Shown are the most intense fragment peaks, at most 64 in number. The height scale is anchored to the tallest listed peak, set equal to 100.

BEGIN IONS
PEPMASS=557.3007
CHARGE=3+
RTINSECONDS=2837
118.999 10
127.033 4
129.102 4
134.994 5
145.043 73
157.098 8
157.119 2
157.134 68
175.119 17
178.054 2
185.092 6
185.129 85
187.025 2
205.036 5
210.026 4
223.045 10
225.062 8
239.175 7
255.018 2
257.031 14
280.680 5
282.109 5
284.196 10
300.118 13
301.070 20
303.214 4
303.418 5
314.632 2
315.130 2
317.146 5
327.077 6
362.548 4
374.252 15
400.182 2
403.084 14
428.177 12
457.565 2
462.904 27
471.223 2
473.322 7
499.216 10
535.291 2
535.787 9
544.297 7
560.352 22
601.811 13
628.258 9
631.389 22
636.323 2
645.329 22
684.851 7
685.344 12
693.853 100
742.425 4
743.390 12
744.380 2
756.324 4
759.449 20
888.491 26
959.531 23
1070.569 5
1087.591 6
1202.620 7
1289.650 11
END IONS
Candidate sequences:
1) ALVPSDQAEQASVAKR (almost certain, 99%)
Modifications: none
Error: +0.5 ppm
Matched intensity: 75%
Neutral mass: 1668.880 Da
Residues whose order the peaks leave open: A1-L2
Identified fragments: [(157.098, "int. PS-28"), (157.134, "a2"), (175.119, "y1"), (185.092, "int. PS"), (185.129, "b2"), (280.680, "y5(2+)"), (282.109, "int. PSD-18"), (284.196, "b3"), (300.118, "int. PSD"), (303.214, "y2"), (315.130, "int. DQA"), (374.252, "y3"), (400.182, "int. AEQA"), (428.177, "int. PSDQ"), (462.904, "y13(3+)"), (473.322, "y4"), (499.216, "int. PSDQA"), (535.291, "y10-18(2+)"), (535.787, "y10-17(2+)"), (544.297, "y10(2+)"), (560.352, "y5"), (601.811, "y11(2+)"), (628.258, "int. PSDQAE"), (631.389, "y6"), (636.323, "y12-18(2+)"), (645.329, "y12(2+)"), (684.851, "y13-18(2+)"), (685.344, "y13-17(2+)"), (693.853, "y13(2+)"), (742.425, "y7-17"), (743.390, "y14(2+)"), (759.449, "y7"), (888.491, "y8"), (959.531, "y9"), (1070.569, "y10-17"), (1087.591, "y10"), (1202.620, "y11"), (1289.650, "y12")]

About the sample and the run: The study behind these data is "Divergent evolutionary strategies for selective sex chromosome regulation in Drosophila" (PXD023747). organism=Drosophila virilis. Sample details: treatment: FLAG-only control pull-down; extract: anti-FLAG affinity purification, on-bead tryptic digest. The digest was prepared with trypsin. The mass spectrometer used was Q Exactive HF, with HCD as the fragmentation method.